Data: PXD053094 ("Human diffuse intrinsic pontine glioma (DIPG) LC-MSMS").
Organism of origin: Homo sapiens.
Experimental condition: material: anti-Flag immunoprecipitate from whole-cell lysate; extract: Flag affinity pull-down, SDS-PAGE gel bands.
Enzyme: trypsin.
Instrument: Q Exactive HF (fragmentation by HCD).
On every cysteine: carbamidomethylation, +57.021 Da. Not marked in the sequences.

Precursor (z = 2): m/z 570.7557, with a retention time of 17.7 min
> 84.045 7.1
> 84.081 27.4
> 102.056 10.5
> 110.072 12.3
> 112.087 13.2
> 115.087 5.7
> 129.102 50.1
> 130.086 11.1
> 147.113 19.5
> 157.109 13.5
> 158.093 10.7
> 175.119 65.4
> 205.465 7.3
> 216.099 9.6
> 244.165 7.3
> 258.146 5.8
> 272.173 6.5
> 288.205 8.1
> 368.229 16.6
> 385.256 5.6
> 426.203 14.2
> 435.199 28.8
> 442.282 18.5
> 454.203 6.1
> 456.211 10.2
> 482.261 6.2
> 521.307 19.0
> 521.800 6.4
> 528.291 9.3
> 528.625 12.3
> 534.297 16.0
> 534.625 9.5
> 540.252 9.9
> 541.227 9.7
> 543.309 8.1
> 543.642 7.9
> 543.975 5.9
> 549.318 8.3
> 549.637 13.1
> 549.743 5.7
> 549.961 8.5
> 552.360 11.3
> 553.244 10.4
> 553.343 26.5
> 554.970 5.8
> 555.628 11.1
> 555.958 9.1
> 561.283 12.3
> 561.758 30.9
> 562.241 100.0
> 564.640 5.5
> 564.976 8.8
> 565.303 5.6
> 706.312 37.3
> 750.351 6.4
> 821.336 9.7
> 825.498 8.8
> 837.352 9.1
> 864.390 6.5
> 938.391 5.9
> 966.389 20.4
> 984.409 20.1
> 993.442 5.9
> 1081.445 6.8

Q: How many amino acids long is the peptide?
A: A total of 10 residues.

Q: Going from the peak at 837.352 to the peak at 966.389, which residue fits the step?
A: The two peaks differ by 129.037; this matches glutamate (E), residue mass 129.043.

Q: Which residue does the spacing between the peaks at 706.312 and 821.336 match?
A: Between the peaks lies a gap of 115.024, matching aspartate (D), for which the residue mass is 115.027.

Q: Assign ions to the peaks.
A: Imm-E-H2O = 84.045, Imm-E = 102.056, Imm-R-NH3 = 112.087, y1-H2O = 157.109, y1-NH3 = 158.093, y1 = 175.119, b3 = 435.199, p-H2O++ = 561.758, p-NH3++ = 562.241, y7 = 706.312, y8 = 821.336, b8 = 837.352, a9 = 938.391, b9 = 966.389, y9 = 984.409

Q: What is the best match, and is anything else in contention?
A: RYDSNSGGER (high, 99%)

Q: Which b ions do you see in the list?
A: b3, b8 and b9.

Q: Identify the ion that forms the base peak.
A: At m/z 562.241 the ion is p-NH3++, which denotes the whole peptide after loss of ammonia.

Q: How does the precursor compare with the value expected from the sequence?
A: m/z calculated: 570.7551. Resulting error: +1.1 ppm.